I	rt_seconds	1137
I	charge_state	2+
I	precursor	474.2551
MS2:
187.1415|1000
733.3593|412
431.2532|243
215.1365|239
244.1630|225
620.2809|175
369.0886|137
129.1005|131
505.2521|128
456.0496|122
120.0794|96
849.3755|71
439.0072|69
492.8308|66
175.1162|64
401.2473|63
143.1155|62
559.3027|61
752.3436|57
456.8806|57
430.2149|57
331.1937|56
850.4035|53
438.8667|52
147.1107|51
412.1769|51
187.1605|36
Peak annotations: 129.1005 -> y1-H2O; 147.1107 -> y1; 187.1415 -> a2; 215.1365 -> b2; 244.1630 -> y2; 331.1937 -> y3; 505.2521 -> y5; 620.2809 -> y6; 733.3593 -> y7
What it could be: {"TIIDSSSPK": "99%"}
Mods: none
Theoretical neutral mass: 946.4971 Da
Backbone bonds with an ion: 6 of 8
From protein: FT-interacting protein 1 (FTIP1, Q9FL59)
Protein positions: 422-430
Observed mass: 946.496 Da
Order not fixed by the main ion series: T1-I2

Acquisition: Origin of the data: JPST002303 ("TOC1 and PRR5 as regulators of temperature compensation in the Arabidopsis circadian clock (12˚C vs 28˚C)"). The sample originates from Arabidopsis thaliana. The peptides result from digestion with trypsin. These are HCD spectra acquired on Orbitrap Exploris 480.